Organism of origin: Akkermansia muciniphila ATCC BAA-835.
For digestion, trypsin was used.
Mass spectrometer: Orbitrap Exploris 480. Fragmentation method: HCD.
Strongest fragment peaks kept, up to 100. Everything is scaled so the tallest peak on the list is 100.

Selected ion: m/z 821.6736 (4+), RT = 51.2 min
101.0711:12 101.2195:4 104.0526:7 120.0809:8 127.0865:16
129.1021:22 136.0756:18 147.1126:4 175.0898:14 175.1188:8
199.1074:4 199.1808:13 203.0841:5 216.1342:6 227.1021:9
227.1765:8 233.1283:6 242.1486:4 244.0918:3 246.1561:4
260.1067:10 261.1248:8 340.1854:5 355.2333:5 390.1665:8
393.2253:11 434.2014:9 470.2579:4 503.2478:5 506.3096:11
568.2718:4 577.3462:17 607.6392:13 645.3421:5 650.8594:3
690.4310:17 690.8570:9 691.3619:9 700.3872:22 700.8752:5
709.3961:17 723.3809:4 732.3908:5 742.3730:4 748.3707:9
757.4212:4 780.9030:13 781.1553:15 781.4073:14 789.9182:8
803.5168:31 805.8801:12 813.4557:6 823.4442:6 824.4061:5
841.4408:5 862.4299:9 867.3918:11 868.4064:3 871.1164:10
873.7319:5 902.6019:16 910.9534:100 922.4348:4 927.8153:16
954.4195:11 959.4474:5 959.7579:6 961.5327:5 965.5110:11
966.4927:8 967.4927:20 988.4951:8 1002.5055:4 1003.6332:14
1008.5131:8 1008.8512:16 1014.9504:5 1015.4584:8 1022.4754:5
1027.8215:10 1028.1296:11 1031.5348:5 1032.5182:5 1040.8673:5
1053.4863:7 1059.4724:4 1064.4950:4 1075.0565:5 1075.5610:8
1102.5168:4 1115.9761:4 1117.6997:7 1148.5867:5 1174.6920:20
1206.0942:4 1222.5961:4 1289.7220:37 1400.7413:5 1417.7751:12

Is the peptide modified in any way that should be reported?
None.

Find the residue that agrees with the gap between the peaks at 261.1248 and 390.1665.
Spacing 129.0417 -> glutamate (E), residue mass 129.0426.

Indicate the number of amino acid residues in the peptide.
A total of 29 residues.

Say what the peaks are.
175.12 → y1
690.86 → y12 2+
748.37 → y13 2+
805.88 → y14 2+
862.43 → y15 2+
910.95 → y16 2+
607.64 → y16 3+
967.49 → y17 2+
645.34 → y17 3+
1031.53 → y18 2+
1075.06 → y19 2+
1148.59 → y20 2+
1206.09 → y21 2+
871.12 → y23 3+
927.82 → y25 3+
965.51 → y26 3+
1008.51 → y27 3+
1040.87 → y28 3+
780.90 → y28 4+
261.12 → b2
390.17 → b3
503.25 → b4
988.50 → b9
1222.60 → b11
732.39 → b13 2+
742.37 → b7-H2O
723.38 → b13-H2O 2+
233.13 → a2
340.19 → internal PEL
101.07 → imm Q
104.05 → imm M
120.08 → imm F
136.08 → imm Y
691.36 → y12 2+ isotope
781.16 → y28 4+ isotope
781.41 → y28 4+ 2nd isotope
1008.85 → y27 3+ isotope
1075.56 → y19 2+ isotope

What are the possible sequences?
YPELGISLDFSKLPLDDAFLSSMQGRIDR
Confidence: 99%
Looks chimeric with: LLQDGNTVLLALFAR [z=2] - b2 227.18, y2 246.16, b3 355.23, y3 393.23, b4 470.26, y4 506.31, y5 577.35, y6 690.43, y7 803.52, b8 841.44, y9 1003.63, y11 1174.69, y12 1289.72, y13 1417.78